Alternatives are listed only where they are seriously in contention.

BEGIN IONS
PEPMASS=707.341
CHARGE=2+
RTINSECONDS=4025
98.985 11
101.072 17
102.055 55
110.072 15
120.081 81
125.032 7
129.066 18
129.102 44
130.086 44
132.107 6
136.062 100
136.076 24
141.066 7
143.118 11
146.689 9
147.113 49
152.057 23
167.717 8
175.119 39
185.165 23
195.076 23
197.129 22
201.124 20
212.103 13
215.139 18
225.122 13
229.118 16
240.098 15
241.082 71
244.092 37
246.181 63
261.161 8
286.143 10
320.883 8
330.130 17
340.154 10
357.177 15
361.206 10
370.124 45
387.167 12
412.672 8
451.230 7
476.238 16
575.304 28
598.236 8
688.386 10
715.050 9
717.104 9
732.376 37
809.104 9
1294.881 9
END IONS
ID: [Gln->pyro-Glu]-QEELDQIVDDVK, probability 0.99
Mods: cyclisation to pyroglutamate on the N-terminus
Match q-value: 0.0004
Stretches of unproven order: Q1-E2, L4-D5
Ion assignments: [(241.08, "b_2"), (246.18, "y_2"), (102.06, "immonium E"), (147.11, "y_1"), (370.12, "b_3"), (129.10, "y_1-18"), (130.09, "y_1-17"), (575.30, "y_5"), (330.13, "internal-VDD"), (101.07, "immonium Q"), (476.24, "y_4"), (357.18, "internal-LDQ"), (688.39, "y_6"), (361.21, "y_3"), (598.24, "b_5")]

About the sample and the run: Experimental condition: organism: Bacillus sp. Protein digestion was performed with trypsin.